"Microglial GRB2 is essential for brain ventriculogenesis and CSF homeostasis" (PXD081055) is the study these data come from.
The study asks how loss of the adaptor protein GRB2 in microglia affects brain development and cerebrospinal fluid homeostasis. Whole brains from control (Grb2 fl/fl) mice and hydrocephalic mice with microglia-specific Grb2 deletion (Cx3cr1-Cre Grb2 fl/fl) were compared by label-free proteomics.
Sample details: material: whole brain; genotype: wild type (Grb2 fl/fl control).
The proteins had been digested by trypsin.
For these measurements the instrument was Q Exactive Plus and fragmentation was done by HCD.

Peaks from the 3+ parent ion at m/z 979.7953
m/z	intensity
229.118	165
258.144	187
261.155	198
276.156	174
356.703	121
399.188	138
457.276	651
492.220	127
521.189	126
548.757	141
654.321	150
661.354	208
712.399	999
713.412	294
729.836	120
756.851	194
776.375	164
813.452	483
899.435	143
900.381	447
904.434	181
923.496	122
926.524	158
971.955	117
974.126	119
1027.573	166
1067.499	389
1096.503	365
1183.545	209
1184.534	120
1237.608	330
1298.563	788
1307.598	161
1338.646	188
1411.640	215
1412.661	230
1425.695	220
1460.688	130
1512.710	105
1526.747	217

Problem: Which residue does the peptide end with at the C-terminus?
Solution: K (lysine).

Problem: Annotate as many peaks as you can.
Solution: b12+ at 1298.563 | b8+ at 900.381 | y8+ at 1067.499 | b10+ at 1096.503 | y10+ at 1237.608 | y12+ at 1425.695 | y13+ at 1526.747 | b13+ at 1411.640 | b11+ at 1183.545 | y5+ at 661.354 | b14++ at 756.851 | y11+ at 1338.646 | y2-H2O+ at 258.144 | y7+ at 904.434 | y2+ at 276.156 | internal DL at 229.118 | y6+ at 776.375 | b10++ at 548.757 | internal PVSD at 399.188 | parent-NH3+++ at 974.126 | b14+ at 1512.710

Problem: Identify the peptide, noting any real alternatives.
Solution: (pyro)-QGFPDRESPVSDLTSTGLYQDKQEEK, probability 99%

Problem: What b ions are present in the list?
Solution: b8, b10, b11, b12, b13 and b14.

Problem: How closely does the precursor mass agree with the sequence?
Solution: The computed m/z is 979.7965; the error is therefore -1.2 ppm.

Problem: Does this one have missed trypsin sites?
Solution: 2, namely after R6 and K22.